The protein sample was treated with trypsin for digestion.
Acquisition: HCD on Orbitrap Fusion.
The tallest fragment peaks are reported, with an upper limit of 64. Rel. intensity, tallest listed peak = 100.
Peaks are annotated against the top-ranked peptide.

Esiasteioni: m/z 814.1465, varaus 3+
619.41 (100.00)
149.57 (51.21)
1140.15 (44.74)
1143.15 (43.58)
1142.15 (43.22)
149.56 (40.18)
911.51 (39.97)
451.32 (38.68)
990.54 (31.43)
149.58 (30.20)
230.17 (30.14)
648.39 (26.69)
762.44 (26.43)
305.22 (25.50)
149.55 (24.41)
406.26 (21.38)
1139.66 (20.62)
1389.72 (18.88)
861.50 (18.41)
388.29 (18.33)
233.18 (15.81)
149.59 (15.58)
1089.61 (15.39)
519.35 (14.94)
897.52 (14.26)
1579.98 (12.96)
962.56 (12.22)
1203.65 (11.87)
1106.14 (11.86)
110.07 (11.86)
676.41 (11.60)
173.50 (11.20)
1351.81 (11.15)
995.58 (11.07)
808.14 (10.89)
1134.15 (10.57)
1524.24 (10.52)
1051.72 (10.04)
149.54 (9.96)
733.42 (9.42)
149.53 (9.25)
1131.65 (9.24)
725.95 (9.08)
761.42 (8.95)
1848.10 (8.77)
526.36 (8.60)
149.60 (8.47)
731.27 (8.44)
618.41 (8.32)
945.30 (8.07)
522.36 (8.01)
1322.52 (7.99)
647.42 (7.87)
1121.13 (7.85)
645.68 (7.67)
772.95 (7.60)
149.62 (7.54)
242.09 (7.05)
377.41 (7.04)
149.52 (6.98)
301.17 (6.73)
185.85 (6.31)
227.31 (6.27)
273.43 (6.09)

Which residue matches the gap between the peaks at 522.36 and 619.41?
The interval measures 97.05 and matches proline (P), residue mass 97.05.

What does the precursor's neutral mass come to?
(m/z − 1.00728) × 3 = 2439.418 Da.

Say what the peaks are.
305.22 is cleaved tag; 406.26 is b1; 451.32 is y1; 519.35 is b2; 522.36 is y2; 526.36 is y4^2+; 619.41 is y3; 648.39 is b3; 676.41 is y7^2+; 725.95 is y8^2+; 733.42 is internal NGEK[+304.2071]; 762.44 is b4; 808.14 is precursor-H2O^3+; 861.50 is b5; 911.51 is b11^2+; 990.54 is b6; 1051.72 is y4; 1089.61 is b7; 1203.65 is b8; 1351.81 is y7; 1389.72 is b10

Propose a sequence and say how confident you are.
[+304.2071]-TLENVEVNGEK[+304.2071]PAK[+304.2071] (confidence 99%)

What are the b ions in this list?
b1, b2, b3, b4, b5, b6, b7, b8, b10 and b11.

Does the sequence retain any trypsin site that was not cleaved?
The peptide contains none.

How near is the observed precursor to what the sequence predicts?
Computed m/z 814.1458, giving +0.9 ppm error.

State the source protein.
Peptidyl-prolyl cis-trans isomerase D (Ppid, Q9CR16), residues 161 to 174.